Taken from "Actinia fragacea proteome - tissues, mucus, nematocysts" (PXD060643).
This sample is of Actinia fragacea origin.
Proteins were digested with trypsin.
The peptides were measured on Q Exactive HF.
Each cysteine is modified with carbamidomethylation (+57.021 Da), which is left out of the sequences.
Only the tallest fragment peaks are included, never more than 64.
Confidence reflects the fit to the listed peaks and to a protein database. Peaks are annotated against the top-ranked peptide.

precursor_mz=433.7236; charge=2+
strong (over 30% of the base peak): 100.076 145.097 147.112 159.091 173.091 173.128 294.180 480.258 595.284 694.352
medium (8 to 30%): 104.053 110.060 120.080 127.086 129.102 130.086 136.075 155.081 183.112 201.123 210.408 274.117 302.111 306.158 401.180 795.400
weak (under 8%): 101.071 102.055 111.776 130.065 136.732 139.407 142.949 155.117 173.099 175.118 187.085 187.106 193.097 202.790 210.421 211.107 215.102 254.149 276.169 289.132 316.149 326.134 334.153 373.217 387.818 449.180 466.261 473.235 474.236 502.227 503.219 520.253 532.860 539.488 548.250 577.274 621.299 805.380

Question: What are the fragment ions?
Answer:
y1	147.112
y2	294.180
y3	480.258
y4	595.284
y5	694.352
y6	795.400
b2	173.091
y1-H2O	129.102
y1-NH3	130.086
y2-H2O	276.169
y4-H2O	577.274
b2-H2O	155.081
b3-H2O	254.149
a2	145.097
internal-TV-CO	173.128
internal-TV-H2O	183.112
internal-VD-CO	187.106
internal-TV	201.123
internal-VD	215.102
internal-DW-CO	274.117
internal-DW	302.111
internal-WF-CO	306.158
internal-TVD	316.149
internal-WF	334.153
internal-VDW	401.180
internal-DWF	449.180
internal-TVDW	502.227
internal-VDWF	548.250
F immonium	120.080
W immonium	159.091

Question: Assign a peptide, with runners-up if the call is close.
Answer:
1. ATVDWFK (confidence 99%)

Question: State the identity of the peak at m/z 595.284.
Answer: m/z 595.284 is identified as y4, representing the last 4 residues (DWFK), charge 1+.

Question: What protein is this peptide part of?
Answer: Inorganic pyrophosphatase (LOC116288228, A0A6P8HE66, Actinia tenebrosa), residues 223 to 229.

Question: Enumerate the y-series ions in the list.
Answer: y1, y2, y3, y4, y5 and y6.